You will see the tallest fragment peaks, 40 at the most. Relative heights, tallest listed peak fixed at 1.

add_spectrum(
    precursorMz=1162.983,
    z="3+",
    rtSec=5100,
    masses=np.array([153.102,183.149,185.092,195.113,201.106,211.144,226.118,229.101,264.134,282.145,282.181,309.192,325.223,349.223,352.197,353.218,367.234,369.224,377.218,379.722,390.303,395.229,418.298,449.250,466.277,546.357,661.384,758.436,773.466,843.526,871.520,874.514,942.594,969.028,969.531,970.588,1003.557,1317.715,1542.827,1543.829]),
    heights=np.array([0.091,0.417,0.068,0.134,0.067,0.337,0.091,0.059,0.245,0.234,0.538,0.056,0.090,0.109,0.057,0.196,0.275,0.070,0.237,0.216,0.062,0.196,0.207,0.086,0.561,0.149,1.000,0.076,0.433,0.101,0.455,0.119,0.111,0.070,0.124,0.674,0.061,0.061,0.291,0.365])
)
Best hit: (tmtpro)-LQDPLVPIAAPMPPSIPQSNLETPPLPPPR (prob. 90%)
Modified residues: a TMTpro tag on the N-terminus
Calculated monoisotopic mass: 3485.9281 Da
From protein: Synaptojanin-1 (Synj1, Q62910)
Protein positions: 1257-1286
Fragment matches: 661.384 [b3+], 970.588 [b6+], 466.277 [y4+], 282.181 [internal-PIA], 871.520 [b5+], 773.466 [y7+], 183.149 [internal-PL-CO], 1543.829 [y14+ isotope], 211.144 [internal-PL], 1542.827 [y14+], 264.134 [internal-PPS-H2O], 282.145 [internal-PPS], 418.298 [b1+], 353.218 [internal-PIAA], 395.229 [internal-PPSI], 546.357 [b2+], 195.113 [internal-PP], 969.531 [y18++ isotope], 874.514 [y8+], 942.594 [a6+], 843.526 [a5+], 226.118 [internal-PQ], 449.250 [y4-NH3+], 758.436 [b4+], 969.028 [y18++], 369.224 [y3+], 185.092 [internal-PS], 201.106 [internal-PM-CO], 390.303 [a1+], 1003.557 [y9+], 1317.715 [y12+], 229.101 [internal-PM], 352.197 [y3-NH3+]

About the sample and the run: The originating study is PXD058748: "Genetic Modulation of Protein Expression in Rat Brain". The biological material was derived from Rattus norvegicus. Cleavage enzyme: trypsin. Recorded with HCD fragmentation (instrument: Orbitrap Fusion).